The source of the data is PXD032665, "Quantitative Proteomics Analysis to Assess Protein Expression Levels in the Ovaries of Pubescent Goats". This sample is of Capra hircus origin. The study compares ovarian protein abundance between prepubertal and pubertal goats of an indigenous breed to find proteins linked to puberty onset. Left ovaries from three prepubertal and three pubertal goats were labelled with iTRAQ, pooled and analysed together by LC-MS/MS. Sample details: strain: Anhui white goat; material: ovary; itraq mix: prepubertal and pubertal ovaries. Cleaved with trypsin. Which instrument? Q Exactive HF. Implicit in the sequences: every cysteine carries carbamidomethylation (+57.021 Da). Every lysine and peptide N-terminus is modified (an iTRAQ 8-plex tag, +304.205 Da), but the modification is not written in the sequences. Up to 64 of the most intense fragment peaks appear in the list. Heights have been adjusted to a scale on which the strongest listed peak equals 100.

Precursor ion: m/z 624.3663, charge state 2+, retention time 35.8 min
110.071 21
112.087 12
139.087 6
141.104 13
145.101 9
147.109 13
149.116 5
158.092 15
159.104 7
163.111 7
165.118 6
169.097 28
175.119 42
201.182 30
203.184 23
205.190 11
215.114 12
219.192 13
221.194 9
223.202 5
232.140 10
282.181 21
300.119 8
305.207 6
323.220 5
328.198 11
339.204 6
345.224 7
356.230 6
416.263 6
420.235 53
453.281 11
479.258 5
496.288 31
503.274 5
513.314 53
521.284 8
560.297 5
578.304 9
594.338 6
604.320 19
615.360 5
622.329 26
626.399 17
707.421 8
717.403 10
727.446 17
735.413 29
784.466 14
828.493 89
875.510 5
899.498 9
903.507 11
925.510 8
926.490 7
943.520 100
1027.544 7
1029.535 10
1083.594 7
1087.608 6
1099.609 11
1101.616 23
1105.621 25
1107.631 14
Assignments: y1 (175.119), y2 (232.140), y3 (345.224), y4 (416.263), y5 (513.314), y6 (626.399), y7 (727.446), y8 (828.493), b1 (420.235), b2 (521.284), b3 (622.329), b4 (735.413), b6 (903.507), y1-NH3 (158.092), y2-NH3 (215.114), y3-NH3 (328.198), y5-NH3 (496.288), b2-H2O (503.274), b3-H2O (604.320), b4-H2O (717.403), a3 (594.338), a4 (707.421), a6 (875.510), precursor-H2O^2 (615.360), int(PA) (169.097), int(LPA) (282.181), int(PALG) (339.204), Imm-R-NH3 (112.087)
Assignment: DTTLPALGR
ID confidence: 0.99
Modifications: only the fixed ones
Calculated mass: 1246.7188 Da
Precursor mass error: -0.6 ppm
Matched intensity: 54%
Backbone bonds with an ion: 8 of 8
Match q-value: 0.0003
Observed mass: 1246.718 Da